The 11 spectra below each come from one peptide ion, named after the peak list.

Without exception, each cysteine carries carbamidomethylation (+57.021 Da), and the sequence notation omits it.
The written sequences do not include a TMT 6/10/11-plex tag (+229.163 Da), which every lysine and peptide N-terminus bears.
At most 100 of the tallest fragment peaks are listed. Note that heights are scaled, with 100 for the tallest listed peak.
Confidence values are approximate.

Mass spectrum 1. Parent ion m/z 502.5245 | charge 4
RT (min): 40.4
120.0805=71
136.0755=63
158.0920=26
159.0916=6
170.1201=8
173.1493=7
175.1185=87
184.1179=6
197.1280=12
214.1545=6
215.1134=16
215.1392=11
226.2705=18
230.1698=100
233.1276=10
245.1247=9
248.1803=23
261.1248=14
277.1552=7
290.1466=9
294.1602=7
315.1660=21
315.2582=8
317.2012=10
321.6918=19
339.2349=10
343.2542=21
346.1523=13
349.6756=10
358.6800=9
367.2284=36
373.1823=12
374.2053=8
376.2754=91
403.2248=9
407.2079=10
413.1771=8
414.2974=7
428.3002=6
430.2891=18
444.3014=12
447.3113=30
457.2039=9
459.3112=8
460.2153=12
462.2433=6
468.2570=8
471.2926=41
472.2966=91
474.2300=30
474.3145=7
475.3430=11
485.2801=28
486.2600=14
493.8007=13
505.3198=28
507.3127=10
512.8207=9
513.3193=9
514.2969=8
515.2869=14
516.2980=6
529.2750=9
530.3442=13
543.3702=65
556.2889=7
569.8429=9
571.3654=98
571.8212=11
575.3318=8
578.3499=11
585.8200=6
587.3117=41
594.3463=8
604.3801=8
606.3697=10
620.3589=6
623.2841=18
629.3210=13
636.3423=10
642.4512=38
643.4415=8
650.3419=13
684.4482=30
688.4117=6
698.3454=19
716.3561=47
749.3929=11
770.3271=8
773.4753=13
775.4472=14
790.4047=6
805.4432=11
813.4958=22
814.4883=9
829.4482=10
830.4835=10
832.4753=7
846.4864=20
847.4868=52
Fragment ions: 120.0805 is imm F | 136.0755 is imm Y | 184.1179 is b1++ | 230.1698 is whole tag | 315.1660 is b3++ | 321.6918 is y3++ | 339.2349 is a1 | 349.6756 is b4-H2O++ | 358.6800 is b4++ | 367.2284 is b1 | 374.2053 is int(PYL) | 376.2754 is y1 | 403.2248 is y4++ | 407.2079 is b5++ | 505.3198 is y2 | 514.2969 is b2 | 629.3210 is b3 | 698.3454 is b4-H2O | 716.3561 is b4 | 805.4432 is y4
Peptide candidates:
* HFDSPYLLYHEK, probability 99%

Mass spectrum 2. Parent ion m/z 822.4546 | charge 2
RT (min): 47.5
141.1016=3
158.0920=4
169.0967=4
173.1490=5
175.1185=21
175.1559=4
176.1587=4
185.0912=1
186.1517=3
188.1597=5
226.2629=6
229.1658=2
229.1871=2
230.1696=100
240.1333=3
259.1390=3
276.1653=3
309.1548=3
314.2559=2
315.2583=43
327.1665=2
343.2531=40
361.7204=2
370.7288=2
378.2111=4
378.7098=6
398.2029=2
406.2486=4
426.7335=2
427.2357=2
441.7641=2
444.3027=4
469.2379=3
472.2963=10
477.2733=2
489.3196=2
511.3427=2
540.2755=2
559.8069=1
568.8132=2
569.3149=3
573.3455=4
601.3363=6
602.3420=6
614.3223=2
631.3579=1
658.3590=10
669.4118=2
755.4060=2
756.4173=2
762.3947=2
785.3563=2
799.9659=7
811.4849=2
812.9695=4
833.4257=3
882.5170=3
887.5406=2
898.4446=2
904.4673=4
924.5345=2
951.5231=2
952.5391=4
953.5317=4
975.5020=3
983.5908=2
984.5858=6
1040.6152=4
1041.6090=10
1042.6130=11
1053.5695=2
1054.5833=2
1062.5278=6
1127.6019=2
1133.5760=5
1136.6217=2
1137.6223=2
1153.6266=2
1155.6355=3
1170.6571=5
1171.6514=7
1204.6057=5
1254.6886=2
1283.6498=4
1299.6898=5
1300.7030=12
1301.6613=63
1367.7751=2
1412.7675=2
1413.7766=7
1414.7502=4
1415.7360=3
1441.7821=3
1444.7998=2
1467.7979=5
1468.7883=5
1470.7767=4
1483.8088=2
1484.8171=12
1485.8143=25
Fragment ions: 158.0920 is y1-NH3 | 175.1185 is y1 | 230.1696 is whole tag | 240.1333 is int(PAA) | 315.2583 is a1 | 327.1665 is int(PAAS) | 343.2531 is b1 | 398.2029 is int(PAASA) | 469.2379 is int(PAASAA) | 511.3427 is b3 | 614.3223 is y6-NH3 | 631.3579 is y6 | 669.4118 is b5 | 762.3947 is y7 | 811.4849 is b7 | 833.4257 is y8 | 882.5170 is b8 | 904.4673 is y9 | 975.5020 is y10 | 1062.5278 is y11 | 1127.6019 is b10 | 1133.5760 is y12 | 1204.6057 is y13 | 1283.6498 is y14-H2O | 1301.6613 is y14
Peptide candidates:
* IPAASAAAMNLASAR, probability 99%

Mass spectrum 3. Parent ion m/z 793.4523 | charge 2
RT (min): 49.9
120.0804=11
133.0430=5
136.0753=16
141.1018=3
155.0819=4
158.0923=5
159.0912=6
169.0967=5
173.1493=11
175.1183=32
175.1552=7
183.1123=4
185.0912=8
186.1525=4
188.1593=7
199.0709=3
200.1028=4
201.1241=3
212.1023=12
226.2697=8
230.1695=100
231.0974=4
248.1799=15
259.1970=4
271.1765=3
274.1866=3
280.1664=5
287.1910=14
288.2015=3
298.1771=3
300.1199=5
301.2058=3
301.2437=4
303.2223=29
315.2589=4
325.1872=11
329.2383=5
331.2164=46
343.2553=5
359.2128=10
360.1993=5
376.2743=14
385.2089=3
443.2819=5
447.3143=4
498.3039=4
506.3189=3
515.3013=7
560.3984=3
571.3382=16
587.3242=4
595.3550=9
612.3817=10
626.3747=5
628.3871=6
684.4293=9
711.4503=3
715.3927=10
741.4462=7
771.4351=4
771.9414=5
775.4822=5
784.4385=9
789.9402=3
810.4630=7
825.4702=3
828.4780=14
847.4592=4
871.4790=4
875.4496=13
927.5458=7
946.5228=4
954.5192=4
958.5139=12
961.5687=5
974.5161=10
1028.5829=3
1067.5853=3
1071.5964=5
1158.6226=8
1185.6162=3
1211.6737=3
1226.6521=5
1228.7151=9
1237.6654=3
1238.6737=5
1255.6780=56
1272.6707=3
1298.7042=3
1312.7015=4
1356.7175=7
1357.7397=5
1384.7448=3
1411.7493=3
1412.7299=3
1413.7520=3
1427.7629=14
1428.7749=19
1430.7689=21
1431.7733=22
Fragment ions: 133.0430 is imm C(cam) | 158.0923 is y1-NH3 | 175.1183 is y1 | 230.1695 is whole tag | 271.1765 is y2-NH3 | 280.1664 is int(PSI-H2O) | 288.2015 is y2 | 298.1771 is int(PSI) | 303.2223 is a1 | 325.1872 is int(PNL) | 331.2164 is b1 | 385.2089 is int(PSIS) | 498.3039 is y4-NH3 | 515.3013 is b3 | 595.3550 is y5-NH3 | 612.3817 is y5 | 628.3871 is b4 | 711.4503 is y6 | 784.4385 is precursor-H2O++ | 871.4790 is y7 | 875.4496 is b6 | 946.5228 is a7 | 958.5139 is y8 | 974.5161 is b7 | 1071.5964 is y9 | 1158.6226 is y10 | 1185.6162 is b9 | 1237.6654 is y11-H2O | 1238.6737 is y11-H2O iso1 | 1255.6780 is y11 | 1298.7042 is b10
Peptide candidates:
* TPSISCVPNLIR, probability 99%

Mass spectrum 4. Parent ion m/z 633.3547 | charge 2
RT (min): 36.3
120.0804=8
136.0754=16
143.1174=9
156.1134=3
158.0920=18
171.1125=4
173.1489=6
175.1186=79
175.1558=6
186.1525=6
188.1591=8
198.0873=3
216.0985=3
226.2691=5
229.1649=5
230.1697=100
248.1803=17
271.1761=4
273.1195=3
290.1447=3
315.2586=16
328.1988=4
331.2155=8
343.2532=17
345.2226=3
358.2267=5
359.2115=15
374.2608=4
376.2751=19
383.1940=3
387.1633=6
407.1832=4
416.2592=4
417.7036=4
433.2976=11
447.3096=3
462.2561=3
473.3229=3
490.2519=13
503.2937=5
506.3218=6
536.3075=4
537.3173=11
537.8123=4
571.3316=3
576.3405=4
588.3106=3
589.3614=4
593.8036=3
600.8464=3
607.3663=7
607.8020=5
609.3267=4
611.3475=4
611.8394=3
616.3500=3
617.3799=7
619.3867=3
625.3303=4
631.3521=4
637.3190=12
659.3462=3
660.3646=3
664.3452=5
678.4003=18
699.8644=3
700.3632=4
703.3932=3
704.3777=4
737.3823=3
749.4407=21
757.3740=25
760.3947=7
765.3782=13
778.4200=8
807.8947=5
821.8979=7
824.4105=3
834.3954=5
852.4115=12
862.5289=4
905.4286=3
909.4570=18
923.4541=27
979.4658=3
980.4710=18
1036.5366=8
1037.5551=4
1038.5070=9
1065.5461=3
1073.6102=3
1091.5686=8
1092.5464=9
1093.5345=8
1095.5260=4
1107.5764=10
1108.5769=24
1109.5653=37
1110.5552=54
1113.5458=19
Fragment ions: 136.0754 is imm Y | 158.0920 is y1-NH3 | 175.1186 is y1 | 230.1697 is whole tag | 273.1195 is y2-NH3 | 290.1447 is y2 | 315.2586 is a1 | 343.2532 is b1 | 387.1633 is y3-NH3 | 506.3218 is b2 | 588.3106 is y5 | 589.3614 is b3-H2O | 607.3663 is b3 | 659.3462 is y6 | 678.4003 is b4 | 749.4407 is b5 | 760.3947 is y7 | 862.5289 is b6 | 923.4541 is y8
Peptide candidates:
* IYTAALNDR, probability 99%

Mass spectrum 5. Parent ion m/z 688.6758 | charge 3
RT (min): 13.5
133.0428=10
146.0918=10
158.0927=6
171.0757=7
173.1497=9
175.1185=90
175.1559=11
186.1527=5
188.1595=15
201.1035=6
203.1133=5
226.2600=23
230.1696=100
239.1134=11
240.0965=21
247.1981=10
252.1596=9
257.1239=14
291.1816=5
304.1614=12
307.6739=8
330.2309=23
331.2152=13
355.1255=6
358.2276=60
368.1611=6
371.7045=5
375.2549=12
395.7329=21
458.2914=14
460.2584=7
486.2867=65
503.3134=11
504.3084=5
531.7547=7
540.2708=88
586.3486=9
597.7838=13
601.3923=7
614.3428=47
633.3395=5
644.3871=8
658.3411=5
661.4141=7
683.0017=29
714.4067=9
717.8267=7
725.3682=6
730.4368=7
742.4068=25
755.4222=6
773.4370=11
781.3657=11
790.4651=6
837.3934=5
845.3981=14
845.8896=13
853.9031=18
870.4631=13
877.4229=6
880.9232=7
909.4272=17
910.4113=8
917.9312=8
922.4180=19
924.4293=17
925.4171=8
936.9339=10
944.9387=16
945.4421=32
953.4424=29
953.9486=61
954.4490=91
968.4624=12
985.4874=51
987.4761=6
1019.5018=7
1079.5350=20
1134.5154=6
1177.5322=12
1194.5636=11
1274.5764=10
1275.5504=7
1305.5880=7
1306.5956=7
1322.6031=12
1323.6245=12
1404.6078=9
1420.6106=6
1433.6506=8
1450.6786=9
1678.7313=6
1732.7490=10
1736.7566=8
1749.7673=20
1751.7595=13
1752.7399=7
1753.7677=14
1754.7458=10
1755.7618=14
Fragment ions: 133.0428 is imm C(cam) | 158.0927 is y1-NH3 | 175.1185 is y1 | 230.1696 is whole tag | 257.1239 is int(QQ) | 304.1614 is y2 | 330.2309 is a1 | 331.2152 is y3++ | 358.2276 is b1 | 395.7329 is y4++ | 458.2914 is a2 | 460.2584 is y5++ | 486.2867 is b2 | 531.7547 is y6-NH3++ | 540.2708 is y6++ | 586.3486 is a3 | 597.7838 is y7++ | 614.3428 is b3 | 644.3871 is y3-NH3 | 661.4141 is y3 | 683.0017 is precursor-NH3+++ | 714.4067 is a4 | 725.3682 is b4-NH3 | 742.4068 is b4 | 773.4370 is y4-NH3 | 781.3657 is y10-NH3++ | 790.4651 is y4 | 845.3981 is y11-NH3++ | 853.9031 is y11++ | 870.4631 is b5 | 880.9232 is b10++ | 936.9339 is b11-NH3++ | 945.4421 is b11++ | 968.4624 is b6-NH3 | 985.4874 is b6 | 1079.5350 is y6 | 1177.5322 is y7-NH3 | 1194.5636 is y7 | 1274.5764 is b8 | 1305.5880 is y8-NH3 | 1306.5956 is y8-NH3 iso1 | 1322.6031 is y8 | 1433.6506 is y9-NH3 | 1450.6786 is y9
Peptide candidates:
* QQQQQDCEEKER, probability 99%

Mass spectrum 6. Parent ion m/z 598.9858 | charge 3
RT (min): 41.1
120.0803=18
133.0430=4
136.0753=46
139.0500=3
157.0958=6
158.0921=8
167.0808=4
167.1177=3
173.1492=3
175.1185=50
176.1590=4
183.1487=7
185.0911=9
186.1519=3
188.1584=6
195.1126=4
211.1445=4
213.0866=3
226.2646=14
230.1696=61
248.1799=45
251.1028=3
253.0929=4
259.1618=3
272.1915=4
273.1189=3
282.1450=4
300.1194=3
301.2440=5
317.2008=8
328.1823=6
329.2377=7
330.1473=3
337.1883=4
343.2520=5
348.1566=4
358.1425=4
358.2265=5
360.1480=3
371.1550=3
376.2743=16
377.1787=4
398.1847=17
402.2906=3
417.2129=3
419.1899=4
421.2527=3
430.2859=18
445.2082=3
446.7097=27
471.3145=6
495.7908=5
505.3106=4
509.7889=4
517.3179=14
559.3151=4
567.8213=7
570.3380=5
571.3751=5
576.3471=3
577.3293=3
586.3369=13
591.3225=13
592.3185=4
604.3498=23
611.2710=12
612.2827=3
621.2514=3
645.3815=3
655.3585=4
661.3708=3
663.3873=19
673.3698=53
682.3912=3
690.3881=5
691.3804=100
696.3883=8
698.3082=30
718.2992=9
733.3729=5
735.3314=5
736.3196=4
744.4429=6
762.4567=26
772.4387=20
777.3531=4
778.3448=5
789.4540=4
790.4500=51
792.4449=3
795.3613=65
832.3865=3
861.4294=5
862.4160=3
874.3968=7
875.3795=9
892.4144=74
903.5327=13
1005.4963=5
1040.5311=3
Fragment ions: 136.0753 is imm Y | 157.0958 is int(PS-CO) | 158.0921 is y1-NH3 | 167.0808 is int(PS-H2O) | 167.1177 is int(PP-CO) | 175.1185 is y1 | 183.1487 is int(LP-CO) | 185.0911 is int(PS) | 195.1126 is int(PP) | 211.1445 is int(LP) | 230.1696 is whole tag | 251.1028 is int(SY) | 273.1189 is y2-NH3 | 282.1450 is int(PPS) | 317.2008 is b1 | 348.1566 is int(PSY) | 360.1480 is y3-NH3 | 377.1787 is y3 | 398.1847 is y7++ | 402.2906 is a2 | 419.1899 is int(PSYA) | 430.2859 is b2 | 445.2082 is int(PPSY) | 446.7097 is y8++ | 517.3179 is b3 | 586.3369 is b4-H2O | 604.3498 is b4 | 611.2710 is y5 | 621.2514 is int(PSYASD) | 663.3873 is a5 | 673.3698 is b5-H2O | 691.3804 is b5 | 698.3082 is y6 | 762.4567 is a6 | 772.4387 is b6-H2O | 777.3531 is y7-H2O | 790.4500 is b6 | 795.3613 is y7 | 874.3968 is y8-H2O | 875.3795 is y8-NH3 | 892.4144 is y8 | 903.5327 is b7 | 1005.4963 is y9
Peptide candidates:
* SLSSSVLPPSYASDR, probability 99%

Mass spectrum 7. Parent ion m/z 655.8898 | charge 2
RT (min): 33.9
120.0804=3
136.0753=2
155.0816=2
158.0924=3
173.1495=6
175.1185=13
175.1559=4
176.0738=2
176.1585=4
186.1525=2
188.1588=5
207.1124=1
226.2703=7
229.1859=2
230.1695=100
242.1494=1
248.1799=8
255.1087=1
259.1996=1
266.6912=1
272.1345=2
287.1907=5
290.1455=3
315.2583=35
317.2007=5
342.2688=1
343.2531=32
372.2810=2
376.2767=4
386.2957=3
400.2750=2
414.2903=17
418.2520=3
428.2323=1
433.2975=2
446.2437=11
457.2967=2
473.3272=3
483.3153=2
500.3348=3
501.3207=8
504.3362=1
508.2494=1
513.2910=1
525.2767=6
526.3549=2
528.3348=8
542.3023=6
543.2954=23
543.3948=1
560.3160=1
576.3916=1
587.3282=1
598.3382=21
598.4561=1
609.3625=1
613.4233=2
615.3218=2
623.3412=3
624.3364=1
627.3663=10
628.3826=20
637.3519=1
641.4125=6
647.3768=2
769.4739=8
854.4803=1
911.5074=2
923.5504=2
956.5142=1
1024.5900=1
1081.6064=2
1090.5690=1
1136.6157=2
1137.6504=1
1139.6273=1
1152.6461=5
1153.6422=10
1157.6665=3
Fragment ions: 158.0924 is y1-NH3 | 175.1185 is y1 | 230.1695 is whole tag | 259.1996 is a1 | 272.1345 is y2-NH3 | 287.1907 is b1 | 372.2810 is a2 | 400.2750 is b2 | 457.2967 is b3 | 500.3348 is a4 | 525.2767 is y5-NH3 | 528.3348 is b4 | 542.3023 is y5 | 613.4233 is a5 | 641.4125 is b5 | 647.3768 is precursor-NH3++ | 769.4739 is b6 | 854.4803 is y8 | 911.5074 is y9 | 923.5504 is b8 | 1024.5900 is y10
Peptide candidates:
* GLGAIQPGVNR, probability 90%

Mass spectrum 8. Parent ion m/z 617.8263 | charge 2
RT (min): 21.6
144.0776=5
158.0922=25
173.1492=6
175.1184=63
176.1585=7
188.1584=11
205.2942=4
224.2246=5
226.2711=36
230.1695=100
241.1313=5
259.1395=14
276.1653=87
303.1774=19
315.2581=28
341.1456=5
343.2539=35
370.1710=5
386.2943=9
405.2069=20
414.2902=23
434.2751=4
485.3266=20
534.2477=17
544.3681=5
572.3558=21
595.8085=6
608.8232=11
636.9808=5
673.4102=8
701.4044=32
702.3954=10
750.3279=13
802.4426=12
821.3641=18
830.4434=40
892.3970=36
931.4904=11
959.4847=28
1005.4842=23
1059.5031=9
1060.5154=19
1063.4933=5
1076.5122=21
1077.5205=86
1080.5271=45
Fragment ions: 158.0922 is y1-NH3 | 175.1184 is y1 | 230.1695 is whole tag | 259.1395 is y2-NH3 | 276.1653 is y2 | 315.2581 is a1 | 343.2539 is b1 | 386.2943 is a2 | 405.2069 is y3 | 414.2902 is b2 | 485.3266 is b3 | 534.2477 is y4 | 572.3558 is b4 | 608.8232 is precursor-H2O++ | 673.4102 is a5 | 701.4044 is b5 | 750.3279 is y6 | 802.4426 is a6 | 821.3641 is y7 | 830.4434 is b6 | 892.3970 is y8 | 931.4904 is a7 | 959.4847 is b7
Peptide candidates:
* LAASEEETR, probability 99%

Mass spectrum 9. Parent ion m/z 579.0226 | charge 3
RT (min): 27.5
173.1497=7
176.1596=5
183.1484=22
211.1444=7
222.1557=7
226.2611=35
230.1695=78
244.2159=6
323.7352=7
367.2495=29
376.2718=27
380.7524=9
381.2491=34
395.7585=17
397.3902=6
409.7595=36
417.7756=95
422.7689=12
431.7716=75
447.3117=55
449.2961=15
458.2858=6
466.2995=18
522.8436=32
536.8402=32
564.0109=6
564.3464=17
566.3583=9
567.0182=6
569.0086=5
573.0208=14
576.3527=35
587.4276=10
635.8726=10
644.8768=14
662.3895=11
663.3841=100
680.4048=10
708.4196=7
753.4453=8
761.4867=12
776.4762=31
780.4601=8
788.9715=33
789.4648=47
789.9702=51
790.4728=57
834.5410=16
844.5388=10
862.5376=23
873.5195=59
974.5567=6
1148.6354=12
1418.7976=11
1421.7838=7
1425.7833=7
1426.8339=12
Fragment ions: 183.1484 is int(PL-CO) | 211.1444 is int(PL) | 230.1695 is whole tag | 376.2718 is y1 | 381.2491 is b3++ | 422.7689 is b4-H2O++ | 431.7716 is b4++ | 447.3117 is y2 | 536.8402 is b6++ | 573.0208 is precursor-H2O+++ | 576.3527 is y3 | 587.4276 is b1 | 635.8726 is b8-H2O++ | 644.8768 is b8++ | 663.3841 is y4 | 761.4867 is b3 | 776.4762 is y5 | 834.5410 is a4 | 862.5376 is b4 | 873.5195 is y6 | 974.5567 is y7 | 1148.6354 is y9
Peptide candidates:
* KSSTPLSEAK, probability 99%

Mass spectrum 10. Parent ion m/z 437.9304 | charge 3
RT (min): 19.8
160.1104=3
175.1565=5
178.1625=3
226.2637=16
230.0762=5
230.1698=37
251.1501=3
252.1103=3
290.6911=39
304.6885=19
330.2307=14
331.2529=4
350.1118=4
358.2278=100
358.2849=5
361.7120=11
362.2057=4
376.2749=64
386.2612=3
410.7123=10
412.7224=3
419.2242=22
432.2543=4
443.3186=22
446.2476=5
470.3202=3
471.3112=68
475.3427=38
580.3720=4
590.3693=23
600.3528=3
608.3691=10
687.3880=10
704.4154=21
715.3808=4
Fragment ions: 230.0762 is int(ND) | 230.1698 is whole tag | 251.1501 is int(IH) | 252.1103 is int(HN) | 304.6885 is b3++ | 330.2307 is a1 | 358.2278 is b1 | 361.7120 is b4++ | 376.2749 is y1 | 410.7123 is b5-NH3++ | 412.7224 is y5-NH3++ | 419.2242 is b5++ | 432.2543 is precursor-NH3+++ | 443.3186 is a2 | 471.3112 is b2 | 475.3427 is y2 | 580.3720 is a3 | 590.3693 is y3 | 608.3691 is b3 | 687.3880 is y4-NH3 | 704.4154 is y4
Peptide candidates:
* QIHNDVK, probability 99%

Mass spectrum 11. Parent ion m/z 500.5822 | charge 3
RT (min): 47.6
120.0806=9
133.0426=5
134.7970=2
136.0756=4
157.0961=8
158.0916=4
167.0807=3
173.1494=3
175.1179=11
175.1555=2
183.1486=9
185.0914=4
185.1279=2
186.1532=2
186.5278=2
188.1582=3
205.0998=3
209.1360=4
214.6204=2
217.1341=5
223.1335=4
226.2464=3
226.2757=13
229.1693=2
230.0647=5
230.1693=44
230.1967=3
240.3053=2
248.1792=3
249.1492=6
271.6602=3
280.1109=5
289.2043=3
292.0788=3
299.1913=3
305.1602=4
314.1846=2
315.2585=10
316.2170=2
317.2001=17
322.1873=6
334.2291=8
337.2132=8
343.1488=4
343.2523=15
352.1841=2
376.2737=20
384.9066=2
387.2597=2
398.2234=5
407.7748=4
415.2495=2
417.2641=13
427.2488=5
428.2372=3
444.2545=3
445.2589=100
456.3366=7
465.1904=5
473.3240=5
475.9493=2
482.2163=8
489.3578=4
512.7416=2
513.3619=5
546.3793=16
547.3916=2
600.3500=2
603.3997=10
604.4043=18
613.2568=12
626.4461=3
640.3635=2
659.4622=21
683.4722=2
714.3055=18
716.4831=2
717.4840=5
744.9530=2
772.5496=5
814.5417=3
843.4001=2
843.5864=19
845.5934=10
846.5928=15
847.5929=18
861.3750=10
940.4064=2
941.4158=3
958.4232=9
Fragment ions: 120.0806 is imm F | 133.0426 is imm C(cam) | 158.0916 is y1-NH3 | 175.1179 is y1 | 230.1693 is whole tag | 289.2043 is a1 | 305.1602 is y2-NH3 | 317.2001 is b1 | 322.1873 is y2 | 417.2641 is a2 | 427.2488 is b2-H2O | 428.2372 is b2-NH3 | 445.2589 is b2 | 465.1904 is y3-NH3 | 482.2163 is y3 | 613.2568 is y4 | 714.3055 is y5 | 861.3750 is y6 | 940.4064 is y7-H2O | 958.4232 is y7
Peptide candidates:
* SQPPFTMCFR, probability 99%

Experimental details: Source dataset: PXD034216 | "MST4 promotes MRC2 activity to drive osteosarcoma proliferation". The biological source of the sample is Homo sapiens. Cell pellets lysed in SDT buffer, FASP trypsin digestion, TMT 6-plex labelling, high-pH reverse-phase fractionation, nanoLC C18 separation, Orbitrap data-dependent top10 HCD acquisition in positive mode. Conditions of this sample: strain: SaOS-2; material: osteosarcoma cells; tmt mix: MST4 overexpression and empty vector control, three replicates each. Proteins were digested with trypsin. Instrument used: Orbitrap Fusion. Fragmentation used: HCD.